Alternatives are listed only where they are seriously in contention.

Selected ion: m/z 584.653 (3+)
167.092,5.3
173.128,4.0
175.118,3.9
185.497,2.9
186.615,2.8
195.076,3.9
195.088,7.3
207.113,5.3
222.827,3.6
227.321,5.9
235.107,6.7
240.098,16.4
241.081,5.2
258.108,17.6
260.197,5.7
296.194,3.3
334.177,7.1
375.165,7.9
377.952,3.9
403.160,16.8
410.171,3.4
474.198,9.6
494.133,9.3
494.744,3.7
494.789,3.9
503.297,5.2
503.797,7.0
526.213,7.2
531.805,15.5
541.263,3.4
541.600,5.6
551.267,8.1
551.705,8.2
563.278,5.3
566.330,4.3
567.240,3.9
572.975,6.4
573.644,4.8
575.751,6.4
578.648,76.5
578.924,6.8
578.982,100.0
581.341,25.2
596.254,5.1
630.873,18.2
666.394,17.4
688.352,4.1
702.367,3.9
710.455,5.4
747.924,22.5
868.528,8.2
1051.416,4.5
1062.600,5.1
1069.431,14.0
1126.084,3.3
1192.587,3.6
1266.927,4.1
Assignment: EQYAVVGHSAHIVTLK
Confidence: secure, 99%
Elemental formula: C79H126N22O23 | Backbone bonds with an ion: 9 of 15 | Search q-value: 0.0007
Ions assigned: 167.092 = int. GH-CO, 195.088 = int. GH, 207.113 = int. YA-CO, 235.107 = int. YA, 240.098 = b(2)-H2O, 241.081 = b(2)-NH3, 258.108 = b(2), 260.197 = y(2), 334.177 = int. YAV, 403.160 = b(3)-H2O, 474.198 = b(4)-H2O, 503.297 = y(9)^2+, 531.805 = y(10)^2+, 578.648 = precursor-H2O^3+, 578.982 = precursor-NH3^3+, 581.341 = y(11)^2+, 630.873 = y(12)^2+, 666.394 = y(13)^2+, 710.455 = y(6), 747.924 = y(14)^2+, 868.528 = y(8), 1062.600 = y(10)

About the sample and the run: Proteins were digested with trypsin. Precursor fragmentation: HCD.